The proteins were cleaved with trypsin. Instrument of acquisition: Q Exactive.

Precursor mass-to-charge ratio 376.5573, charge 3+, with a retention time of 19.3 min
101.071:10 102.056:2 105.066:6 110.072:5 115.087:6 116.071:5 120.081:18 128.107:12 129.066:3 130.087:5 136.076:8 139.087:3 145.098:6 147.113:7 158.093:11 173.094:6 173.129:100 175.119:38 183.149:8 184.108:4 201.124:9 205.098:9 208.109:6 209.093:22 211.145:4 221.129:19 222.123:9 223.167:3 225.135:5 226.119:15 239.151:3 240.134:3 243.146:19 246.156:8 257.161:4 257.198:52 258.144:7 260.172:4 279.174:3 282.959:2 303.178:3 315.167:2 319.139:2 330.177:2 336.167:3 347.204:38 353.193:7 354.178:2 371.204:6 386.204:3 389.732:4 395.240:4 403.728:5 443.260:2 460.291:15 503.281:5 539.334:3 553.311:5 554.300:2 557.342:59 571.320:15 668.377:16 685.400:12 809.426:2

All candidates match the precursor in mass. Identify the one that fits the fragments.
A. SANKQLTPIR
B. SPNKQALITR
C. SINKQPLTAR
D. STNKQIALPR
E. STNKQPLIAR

Select C (SINKQPLTAR). A count of matched b and y ions gives 1 for A, 1 for B, 12 for C, 1 for D and 2 for E.

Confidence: 0.99
Fragment matches: 173.129: a2; 557.342: y5; 175.119: y1; 347.204: y3; 243.146: int NK; 668.377: b6; 226.119: int QP; 460.291: y4; 571.320: b5; 685.400: y6; 158.093: y1-17; 101.071: imm. Q; 201.124: b2; 183.149: int PL-28; 246.156: y2; 173.094: int TA; 145.098: int TA-28; 371.204: int NKQ; 553.311: b5-18; 211.145: int PL; 257.161: int KQ; 279.174: y5^2+; 539.334: y5-18; 554.300: b5-17; 443.260: b4; 315.167: b3; 330.177: y3-17